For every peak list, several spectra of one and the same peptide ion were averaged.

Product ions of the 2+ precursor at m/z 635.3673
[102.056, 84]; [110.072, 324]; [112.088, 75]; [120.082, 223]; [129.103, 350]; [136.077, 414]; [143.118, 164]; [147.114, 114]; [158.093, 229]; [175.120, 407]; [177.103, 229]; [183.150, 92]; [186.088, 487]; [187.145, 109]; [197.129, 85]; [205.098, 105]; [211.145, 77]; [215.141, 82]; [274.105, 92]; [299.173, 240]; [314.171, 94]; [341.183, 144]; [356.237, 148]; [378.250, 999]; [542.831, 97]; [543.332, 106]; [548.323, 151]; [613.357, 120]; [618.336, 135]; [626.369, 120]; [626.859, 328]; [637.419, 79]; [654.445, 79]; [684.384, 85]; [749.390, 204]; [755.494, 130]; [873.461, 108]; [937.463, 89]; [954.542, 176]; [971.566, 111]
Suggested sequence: NAITDTPLLRR [99%]
Mods: none; Theoretical neutral mass: 1268.7201 Da; Intensity explained: 55%; Backbone bonds with an ion: 5 of 10; Protein match: Vitamin B12 transporter BtuB (btuB, P06129); Location: 508-518; Residues whose order the peaks leave open: N1-A2, T4-D5, P7-R10
Fragment ions:
ion	m/z
imm(R-17)	112.09
a2	158.09
y1	175.12
int PL-28	183.15
b2	186.09
int IT-28	187.15
int IT-18	197.13
int PL	211.15
int IT	215.14
b3	299.17
y6^2+	378.25
y9^2+	542.83
y9^2+ isotope	543.33
parent-18^2+	626.37
parent-17^2+	626.86
y5-17	637.42
y5	654.45
y6	755.49
y8-17	954.54
y8	971.57

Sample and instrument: The biological source of the sample is Escherichia coli. Ion dissociation was performed by HCD.